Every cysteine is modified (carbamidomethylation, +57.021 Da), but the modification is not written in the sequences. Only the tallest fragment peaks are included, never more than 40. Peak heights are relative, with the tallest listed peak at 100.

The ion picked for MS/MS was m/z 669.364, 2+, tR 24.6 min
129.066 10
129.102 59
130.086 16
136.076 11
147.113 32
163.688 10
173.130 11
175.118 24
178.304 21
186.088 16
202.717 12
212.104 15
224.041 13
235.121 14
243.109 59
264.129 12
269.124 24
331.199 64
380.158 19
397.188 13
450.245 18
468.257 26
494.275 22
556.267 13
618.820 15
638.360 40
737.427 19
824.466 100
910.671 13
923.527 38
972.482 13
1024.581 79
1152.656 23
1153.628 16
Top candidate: ANGATVSVGIHPSK
Confidence: very strong
Modifications: none
Chemical formula: C57H96N18O19
Monoisotopic mass: 1336.7099 Da
Precursor neutral mass: 1336.713 Da
Order not shown by the fragments: A1-N2, G9-I10, P12-S13
Marked peaks:
129.066 10 int(GA)
129.102 59 y(1)-18
130.086 16 y(1)-17
136.076 11 unassigned
147.113 32 y(1)
163.688 10 unassigned
173.130 11 unassigned
175.118 24 unassigned
178.304 21 unassigned
186.088 16 b(2)
202.717 12 unassigned
212.104 15 unassigned
224.041 13 unassigned
235.121 14 int(HP)
243.109 59 b(3)
264.129 12 unassigned
269.124 24 unassigned
331.199 64 y(3)
380.158 19 unassigned
397.188 13 b(5)-18
450.245 18 y(4)-18
468.257 26 y(4)
494.275 22 unassigned
556.267 13 unassigned
618.820 15 unassigned
638.360 40 y(6)
737.427 19 y(7)
824.466 100 y(8)
910.671 13 unassigned
923.527 38 y(9)
972.482 13 unassigned
1024.581 79 y(10)
1152.656 23 unassigned
1153.628 16 unassigned

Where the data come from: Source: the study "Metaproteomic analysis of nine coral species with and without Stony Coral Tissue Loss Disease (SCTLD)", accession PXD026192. Coral skeleton with tissue was lysed in 5% SDS by brushing and tip sonication, then reduced (DTT), alkylated (CAA) and trypsin-digested on micro S-traps; label-free bottom-up LC-MS/MS on an Orbitrap Fusion Lumos. Sample conditions: organism: Meandrina meandrites; material: coral nubbin (tissue with skeleton). Protein cleavage by trypsin. MS used: Orbitrap Fusion Lumos.